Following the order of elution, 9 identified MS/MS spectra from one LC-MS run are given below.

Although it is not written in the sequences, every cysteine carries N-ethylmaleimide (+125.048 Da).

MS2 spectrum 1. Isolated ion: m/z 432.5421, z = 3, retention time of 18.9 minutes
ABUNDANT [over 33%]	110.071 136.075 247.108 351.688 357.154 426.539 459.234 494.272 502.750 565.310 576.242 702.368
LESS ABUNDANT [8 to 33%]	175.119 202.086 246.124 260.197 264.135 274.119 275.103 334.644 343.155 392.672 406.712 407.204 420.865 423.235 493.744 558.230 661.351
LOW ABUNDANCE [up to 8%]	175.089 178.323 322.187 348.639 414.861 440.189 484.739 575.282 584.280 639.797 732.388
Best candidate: QYSSQHAATFR 99%
Theoretical neutral mass: 1294.6054 Da
Labelled peaks: 110.071 (imm. H) | 136.075 (imm. Y) | 175.119 (y1) | 264.135 (a2) | 274.119 (b2-H2O) | 275.103 (b2-NH3) | 322.187 (y2) | 351.688 (y6 2+) | 357.154 (b6-H2O 2+) | 392.672 (b7-H2O 2+) | 406.712 (y7-H2O 2+) | 407.204 (y7-NH3 2+) | 423.235 (y3) | 426.539 (precursor-H2O 3+) | 440.189 (internal SSQH) | 459.234 (y8 2+) | 493.744 (y9-H2O 2+) | 494.272 (y4) | 502.750 (y9 2+) | 565.310 (y5) | 576.242 (b5-H2O) | 584.280 (y10 2+) | 702.368 (y6)

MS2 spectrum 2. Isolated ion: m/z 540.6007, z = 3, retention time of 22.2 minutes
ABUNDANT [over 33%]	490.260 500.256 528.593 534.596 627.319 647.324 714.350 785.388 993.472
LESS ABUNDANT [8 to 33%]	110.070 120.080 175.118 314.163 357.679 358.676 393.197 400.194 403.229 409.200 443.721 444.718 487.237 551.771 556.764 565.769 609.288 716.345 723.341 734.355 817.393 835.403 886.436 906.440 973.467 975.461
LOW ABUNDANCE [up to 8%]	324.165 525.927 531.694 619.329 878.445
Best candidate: RANTGFSTASHSIDR 99%
Theoretical neutral mass: 1618.7812 Da
Labelled peaks: 110.070 (imm. H) | 120.080 (imm. F) | 175.118 (y1) | 314.163 (y5 2+) | 324.165 (b6 2+) | 357.679 (y6 2+) | 358.676 (b7-H2O 2+) | 393.197 (y7 2+) | 403.229 (y3) | 409.200 (b8-H2O 2+) | 443.721 (y8 2+) | 444.718 (b9-H2O 2+) | 487.237 (y9 2+) | 490.260 (y4) | 500.256 (b5) | 534.596 (precursor-H2O 3+) | 551.771 (y10-H2O 2+) | 556.764 (b11-H2O 2+) | 565.769 (b11 2+) | 609.288 (b12 2+) | 619.329 (a6) | 627.319 (y5) | 647.324 (b6) | 714.350 (y6) | 716.345 (b7-H2O) | 723.341 (b14 2+) | 734.355 (b7) | 785.388 (y7) | 817.393 (b8-H2O) | 835.403 (b8) | 878.445 (a9) | 886.436 (y8) | 906.440 (b9) | 973.467 (y9) | 975.461 (b10-H2O) | 993.472 (b10)

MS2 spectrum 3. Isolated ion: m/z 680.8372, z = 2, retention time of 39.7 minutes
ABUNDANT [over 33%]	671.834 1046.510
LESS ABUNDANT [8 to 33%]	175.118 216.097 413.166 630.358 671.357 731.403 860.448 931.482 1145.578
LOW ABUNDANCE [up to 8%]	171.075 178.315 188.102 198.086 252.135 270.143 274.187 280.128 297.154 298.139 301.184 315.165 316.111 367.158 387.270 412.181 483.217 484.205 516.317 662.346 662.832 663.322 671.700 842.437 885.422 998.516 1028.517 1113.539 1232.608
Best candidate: QSVDAETNELVR 99%
Theoretical neutral mass: 1359.6630 Da
Labelled peaks: 175.118 (y1) | 188.102 (a2) | 198.086 (b2-H2O) | 216.097 (b2) | 274.187 (y2) | 297.154 (b3-H2O) | 298.139 (b3-NH3) | 315.165 (b3) | 316.111 (internal DAE) | 387.270 (y3) | 412.181 (b4-H2O) | 413.166 (b4-NH3) | 483.217 (b5-H2O) | 484.205 (b5-NH3) | 516.317 (y4) | 630.358 (y5) | 671.834 (precursor-H2O 2+) | 731.403 (y6) | 842.437 (y7-H2O) | 860.448 (y7) | 931.482 (y8) | 1046.510 (y9) | 1145.578 (y10) | 1232.608 (y11)

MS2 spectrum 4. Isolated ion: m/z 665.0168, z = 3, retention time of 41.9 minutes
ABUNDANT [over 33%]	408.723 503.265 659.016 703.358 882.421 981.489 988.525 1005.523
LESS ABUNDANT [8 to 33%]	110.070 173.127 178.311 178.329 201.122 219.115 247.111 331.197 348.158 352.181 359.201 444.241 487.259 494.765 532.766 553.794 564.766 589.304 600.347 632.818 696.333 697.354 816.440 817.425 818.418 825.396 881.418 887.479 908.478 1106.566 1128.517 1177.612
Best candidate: RSMAASVIATPGGGHIGAPSR 90%
Theoretical neutral mass: 1992.0323 Da
Labelled peaks: 110.070 (imm. H) | 352.181 (b7 2+) | 359.201 (y3) | 408.723 (b8 2+) | 444.241 (b9 2+) | 487.259 (y5) | 494.765 (b10 2+) | 503.265 (y11 2+) | 553.794 (y12 2+) | 589.304 (y13 2+) | 600.347 (y6) | 659.016 (precursor-H2O 3+) | 697.354 (b15 2+) | 703.358 (b7) | 816.440 (b8) | 887.479 (b9) | 908.478 (y10) | 988.525 (b10) | 1005.523 (y11) | 1106.566 (y12) | 1177.612 (y13)

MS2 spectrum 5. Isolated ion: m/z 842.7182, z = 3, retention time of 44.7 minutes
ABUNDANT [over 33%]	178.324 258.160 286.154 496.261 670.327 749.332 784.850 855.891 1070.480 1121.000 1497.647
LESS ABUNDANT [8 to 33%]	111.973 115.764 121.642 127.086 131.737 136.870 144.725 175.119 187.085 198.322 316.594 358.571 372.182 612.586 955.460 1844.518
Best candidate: VWTESNVAAAPSNEDDGLSSPSHR 90%
Theoretical neutral mass: 2525.1419 Da
Labelled peaks: 175.119 (y1) | 258.160 (a2) | 286.154 (b2) | 496.261 (y4) | 670.327 (y6) | 749.332 (y14 2+) | 784.850 (y15 2+) | 855.891 (y17 2+) | 955.460 (y9) | 1070.480 (y10) | 1121.000 (y22 2+) | 1497.647 (y14)

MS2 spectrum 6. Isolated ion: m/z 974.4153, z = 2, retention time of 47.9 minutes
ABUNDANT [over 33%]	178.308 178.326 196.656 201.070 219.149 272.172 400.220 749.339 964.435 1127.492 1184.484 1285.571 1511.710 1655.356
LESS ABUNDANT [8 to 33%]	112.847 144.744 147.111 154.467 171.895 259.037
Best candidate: VFCSTTGYGGTPDTDSSK 90%
Theoretical neutral mass: 1946.8204 Da
Labelled peaks: 147.111 (y1) | 219.149 (a2) | 749.339 (y7) | 964.435 (y10) | 1127.492 (y11) | 1184.484 (y12) | 1285.571 (y13)

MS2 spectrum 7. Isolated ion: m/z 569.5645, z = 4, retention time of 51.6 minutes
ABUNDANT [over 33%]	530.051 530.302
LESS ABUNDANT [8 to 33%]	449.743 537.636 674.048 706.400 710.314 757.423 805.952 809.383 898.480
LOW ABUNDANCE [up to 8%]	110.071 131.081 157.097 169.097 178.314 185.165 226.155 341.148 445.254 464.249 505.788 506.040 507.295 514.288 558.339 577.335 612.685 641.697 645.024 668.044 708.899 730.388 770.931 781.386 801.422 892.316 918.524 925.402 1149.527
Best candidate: ASPPSPKPPSSIRPALDLSTTR 90%
Theoretical neutral mass: 2274.2332 Da; Protein match: Proteophosphoglycan ppg4 (AAT19DRAFT_13226, A0A2T0ADY6)
Labelled peaks: 131.081 (a2) | 464.249 (y4) | 505.788 (y19 4+) | 506.040 (y19 4+ isotope) | 507.295 (internal PPSPK) | 530.051 (y20 4+) | 530.302 (y20 4+ isotope) | 537.636 (y15 3+) | 577.335 (y5) | 612.685 (y17 3+) | 641.697 (y18 3+) | 674.048 (y19 3+) | 706.400 (y20 3+) | 708.899 (y13 2+) | 757.423 (y14 2+) | 805.952 (y15 2+) | 918.524 (y17 2+)
Another precursor seems to contribute: HIGADTDVPAGDIGVGGR (3+), giving 445.254 (y5) | 558.339 (y6) | 710.314 (b7) | 730.388 (y8) | 801.422 (y9) | 809.383 (b8) | 898.480 (y10) | 1149.527 (b12)

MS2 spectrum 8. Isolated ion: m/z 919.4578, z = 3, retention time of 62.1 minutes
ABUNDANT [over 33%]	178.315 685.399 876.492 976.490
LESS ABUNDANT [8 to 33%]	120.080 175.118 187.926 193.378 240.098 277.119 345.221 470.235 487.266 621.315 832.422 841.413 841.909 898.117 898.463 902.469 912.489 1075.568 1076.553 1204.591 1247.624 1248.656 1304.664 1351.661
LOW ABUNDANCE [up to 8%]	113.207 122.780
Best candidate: EQQPRPPVDTVGTFEVGSM(ox)PTAAGLR 90%
Theoretical neutral mass: 2755.3599 Da; Protein match: Complexed with Cdc5 protein Cwf19 (FGENESH: predicted gene_15.24, A0A0K3CQB7)
Labelled peaks: 120.080 (imm. F) | 175.118 (y1) | 240.098 (b2-H2O) | 277.119 (internal FE) | 345.221 (y3) | 621.315 (b5-H2O) | 685.399 (y7) | 832.422 (y8) | 841.413 (b15 2+) | 841.909 (b15 2+ isotope) | 912.489 (y10-CH4SO) | 976.490 (y10) | 1075.568 (y11) | 1204.591 (y12) | 1247.624 (b11) | 1304.664 (b12) | 1351.661 (y13)

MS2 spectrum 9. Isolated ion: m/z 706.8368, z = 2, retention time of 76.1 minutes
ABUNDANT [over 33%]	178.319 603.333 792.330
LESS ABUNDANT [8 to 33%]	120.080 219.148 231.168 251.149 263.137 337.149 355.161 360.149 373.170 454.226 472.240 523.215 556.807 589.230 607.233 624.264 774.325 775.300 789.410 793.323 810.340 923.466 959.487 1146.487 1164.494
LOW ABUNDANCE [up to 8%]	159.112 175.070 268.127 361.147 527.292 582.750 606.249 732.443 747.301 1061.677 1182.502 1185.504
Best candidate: SSANYTWPSTSVL 99%
Theoretical neutral mass: 1411.6620 Da
Labelled peaks: 175.070 (b2) | 231.168 (y2) | 360.149 (b4) | 373.170 (internal PSTS) | 472.240 (internal PSTSV) | 523.215 (b5) | 603.333 (y6) | 606.249 (b6-H2O) | 607.233 (b6-NH3) | 624.264 (b6) | 789.410 (y7) | 792.330 (b7-H2O) | 810.340 (b7) | 1164.494 (b11-H2O) | 1182.502 (b11)

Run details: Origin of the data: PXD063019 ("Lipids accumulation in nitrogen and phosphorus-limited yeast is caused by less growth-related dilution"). Species in the dataset: Yarrowia lipolytica and Rhodotorula toruloides. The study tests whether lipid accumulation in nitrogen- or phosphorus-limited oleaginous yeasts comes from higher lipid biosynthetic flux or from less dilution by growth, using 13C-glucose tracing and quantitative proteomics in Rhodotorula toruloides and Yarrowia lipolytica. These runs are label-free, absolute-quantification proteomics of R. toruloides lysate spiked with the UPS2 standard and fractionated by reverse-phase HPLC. Conditions of this sample: strain: IFO0880; material: cells; method: label-free data-dependent acquisition, Orbitrap Fusion Lumos. Proteins were subjected to digestion with trypsin. Fragmentation | HCD.